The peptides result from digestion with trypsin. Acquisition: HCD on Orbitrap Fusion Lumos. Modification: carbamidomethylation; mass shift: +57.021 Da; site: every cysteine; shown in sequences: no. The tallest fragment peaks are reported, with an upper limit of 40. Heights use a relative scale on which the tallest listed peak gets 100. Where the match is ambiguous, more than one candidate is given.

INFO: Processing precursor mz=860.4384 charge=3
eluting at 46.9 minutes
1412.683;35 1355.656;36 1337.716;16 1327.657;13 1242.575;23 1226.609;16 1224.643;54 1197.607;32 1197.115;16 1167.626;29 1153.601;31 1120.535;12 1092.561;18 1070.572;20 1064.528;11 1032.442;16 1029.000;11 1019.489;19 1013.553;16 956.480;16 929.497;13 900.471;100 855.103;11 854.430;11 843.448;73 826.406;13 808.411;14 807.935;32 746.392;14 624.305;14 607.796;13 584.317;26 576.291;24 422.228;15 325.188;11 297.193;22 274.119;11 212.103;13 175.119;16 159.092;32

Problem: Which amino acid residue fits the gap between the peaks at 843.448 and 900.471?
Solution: Difference 57.023, in line with glycine (G) (residue mass 57.021).

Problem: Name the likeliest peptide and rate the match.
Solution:
1. WSSEEERQPLLGPGLGPGLGASWR - 99%

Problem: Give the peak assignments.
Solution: Imm-W = 159.092, y1 = 175.119, GPG internal = 212.103, b2 = 274.119, LGPG internal = 325.188, y8(2+) = 422.228, y5 = 576.291, y12(2+) = 584.317, y7 = 746.392, y8 = 843.448, precursor-H2O(3+) = 854.430, y9 = 900.471, y10 = 1013.553, b8 = 1032.442, y11 = 1070.572, y22(2+) = 1153.601, y12 = 1167.626, y23(2+) = 1197.115, y23(2+) isotope = 1197.607, y13 = 1224.643, b10 = 1242.575, a11 = 1327.657, b11 = 1355.656, b12 = 1412.683

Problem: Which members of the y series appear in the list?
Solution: y1, y5, y7, y8, y9, y10, y11, y12, y13, y22 and y23.